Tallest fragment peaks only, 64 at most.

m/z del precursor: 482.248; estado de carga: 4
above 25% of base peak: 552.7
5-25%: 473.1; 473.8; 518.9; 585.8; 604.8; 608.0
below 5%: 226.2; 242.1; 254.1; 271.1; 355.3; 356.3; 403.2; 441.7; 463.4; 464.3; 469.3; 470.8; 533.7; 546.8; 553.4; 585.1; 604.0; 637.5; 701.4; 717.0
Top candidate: NGVGR(+10)PEGIVVHDTANDR(+10)
Certainty: 0.99
Formula: C66[13C]12H128N20[15N]8O28; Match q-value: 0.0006; Observed mass: 1924.963 Da; Residues whose order the peaks leave open: N1-G2, G4-E7, G8-I9, V11-R18
Ions assigned:
| m/z | ion |
|---|---|
| 469.3 | y8++ |
| 518.9 | y9++ +V |
| 604.0 | y11++ +GI |
| 552.7 | y15+++ |
| 585.8 | y16+++ +V |
| 271.1 | b3+ +NGV |

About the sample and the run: The biological source of the sample is Staphylococcus aureus subsp. aureus str. Newman. Conditions of this sample: strain: Newman; material: cells; medium: chemically defined medium without methionine; treatment: methionine addition after methionine deprivation; dose: 10 mM methionine. enzyme=trypsin. Fragment masses are of low resolution, good to about 0.5 m/z.